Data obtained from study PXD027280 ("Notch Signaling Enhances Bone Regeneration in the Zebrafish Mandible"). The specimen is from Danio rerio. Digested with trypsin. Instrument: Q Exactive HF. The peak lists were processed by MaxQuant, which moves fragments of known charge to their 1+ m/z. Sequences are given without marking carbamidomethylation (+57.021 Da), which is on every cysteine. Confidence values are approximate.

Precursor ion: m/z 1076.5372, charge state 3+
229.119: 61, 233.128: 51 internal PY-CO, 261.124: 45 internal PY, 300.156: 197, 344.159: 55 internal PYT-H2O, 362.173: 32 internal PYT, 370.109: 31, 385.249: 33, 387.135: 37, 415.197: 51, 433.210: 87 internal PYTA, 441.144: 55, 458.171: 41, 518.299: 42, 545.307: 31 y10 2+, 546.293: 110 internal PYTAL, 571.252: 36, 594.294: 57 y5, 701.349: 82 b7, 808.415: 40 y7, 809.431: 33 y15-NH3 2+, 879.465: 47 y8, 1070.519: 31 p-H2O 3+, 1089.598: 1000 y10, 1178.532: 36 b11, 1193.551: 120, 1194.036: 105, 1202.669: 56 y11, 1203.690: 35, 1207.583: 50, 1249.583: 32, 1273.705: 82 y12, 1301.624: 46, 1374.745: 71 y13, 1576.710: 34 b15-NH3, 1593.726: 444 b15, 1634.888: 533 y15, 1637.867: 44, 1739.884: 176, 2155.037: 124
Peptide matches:
1. KSEEAGVQFDSVCGVPYTALPLATIICSSK	0.90
Intensity explained: 69%
Backbone bonds with an ion: 10 of 29
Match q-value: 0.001
Organism: Danio rerio
Order not fixed by the main ion series: K1-V7, Q8-S11, V12-V15, P16-Y17, P21-L22, T24-I25, I26-K30